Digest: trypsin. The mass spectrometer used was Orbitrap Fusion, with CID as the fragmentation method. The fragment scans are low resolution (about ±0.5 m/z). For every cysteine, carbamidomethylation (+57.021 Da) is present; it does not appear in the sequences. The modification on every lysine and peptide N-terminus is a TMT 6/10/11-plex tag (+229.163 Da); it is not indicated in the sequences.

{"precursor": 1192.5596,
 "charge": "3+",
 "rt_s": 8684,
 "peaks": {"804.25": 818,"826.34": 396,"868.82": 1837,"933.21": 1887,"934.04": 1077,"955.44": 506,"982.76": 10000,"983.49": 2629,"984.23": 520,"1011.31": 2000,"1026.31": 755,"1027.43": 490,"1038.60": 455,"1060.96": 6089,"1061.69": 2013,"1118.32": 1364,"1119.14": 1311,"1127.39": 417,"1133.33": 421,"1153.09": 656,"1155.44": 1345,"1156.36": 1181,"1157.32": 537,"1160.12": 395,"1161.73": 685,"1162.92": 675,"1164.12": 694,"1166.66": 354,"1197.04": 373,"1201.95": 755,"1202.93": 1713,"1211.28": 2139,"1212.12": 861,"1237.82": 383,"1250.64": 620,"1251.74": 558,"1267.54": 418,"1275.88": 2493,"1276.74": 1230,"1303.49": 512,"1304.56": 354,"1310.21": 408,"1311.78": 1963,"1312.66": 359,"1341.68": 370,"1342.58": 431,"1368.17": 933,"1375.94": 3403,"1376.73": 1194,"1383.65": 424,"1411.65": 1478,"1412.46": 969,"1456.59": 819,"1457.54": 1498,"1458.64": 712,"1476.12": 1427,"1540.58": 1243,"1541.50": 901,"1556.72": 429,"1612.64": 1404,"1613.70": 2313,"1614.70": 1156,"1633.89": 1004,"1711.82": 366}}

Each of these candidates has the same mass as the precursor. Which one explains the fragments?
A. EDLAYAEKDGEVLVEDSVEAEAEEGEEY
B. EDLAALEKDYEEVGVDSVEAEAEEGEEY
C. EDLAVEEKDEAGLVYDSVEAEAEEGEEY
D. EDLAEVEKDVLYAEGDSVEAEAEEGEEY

B (EDLAALEKDYEEVGVDSVEAEAEEGEEY).

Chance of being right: 0.99
Fragment matches:
* 804.25 = b10++
* 826.34 = y7+
* 868.82 = b11++
* 933.21 = b12++
* 955.44 = y8+
* 982.76 = b13++
* 1011.31 = b14++
* 1026.31 = y9+
* 1027.43 = y9+ iso1
* 1060.96 = b15++
* 1118.32 = b16++
* 1155.44 = y10+
* 1156.36 = y10+ iso1
* 1161.73 = b17++
* 1211.28 = b18++
* 1275.88 = b19++
* 1341.68 = y12+
* 1375.94 = b21++
* 1411.65 = b22++
* 1456.59 = y13+
* 1476.12 = b23++
* 1540.58 = b24++
* 1612.64 = y15+
* 1711.82 = y16+